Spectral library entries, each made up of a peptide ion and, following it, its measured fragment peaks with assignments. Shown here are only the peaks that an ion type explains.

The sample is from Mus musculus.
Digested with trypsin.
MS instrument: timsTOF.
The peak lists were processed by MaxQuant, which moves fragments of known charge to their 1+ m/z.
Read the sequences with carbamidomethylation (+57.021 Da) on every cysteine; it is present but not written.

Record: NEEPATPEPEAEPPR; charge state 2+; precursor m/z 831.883
141.102	8	internal-PA-CO
169.097	14	internal-PA
175.119	18	y1
199.108	5	internal-TP
201.087	5	internal-EA
216.098	16	a2
226.082	10	b2-H2O
227.067	6	b2-NH3
227.102	11	internal-EP
244.093	46	b2
252.134	8	internal-PAT-H2O
270.145	24	internal-PAT
356.109	5	b3-NH3
369.224	29	y3
373.135	29	b3
552.768	7	y10-H2O^2
561.775	5	y10^2
642.272	5	b6
795.399	33	y7
1021.495	100	y9
1122.542	15	y10
1193.584	8	y11
1272.623	6	y12-H2O
1290.634	79	y12
Est. probability: 99%

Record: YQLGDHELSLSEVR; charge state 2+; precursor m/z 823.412
136.076	55	Imm-Y
143.118	25	internal-LG-CO
171.113	17	internal-LG
173.129	12	internal-LS-CO
175.119	19	y1
201.124	16	internal-LS
274.187	20	y2
275.103	8	b2-NH3
292.130	40	b2
490.261	9	y4
621.309	8	y11^2
690.381	14	y6
803.460	18	y7
932.505	12	y8
1069.568	14	y9
1241.614	26	y11
1354.696	43	y12
1465.730	9	y13-NH3
1645.819	100	prec
Est. probability: 99%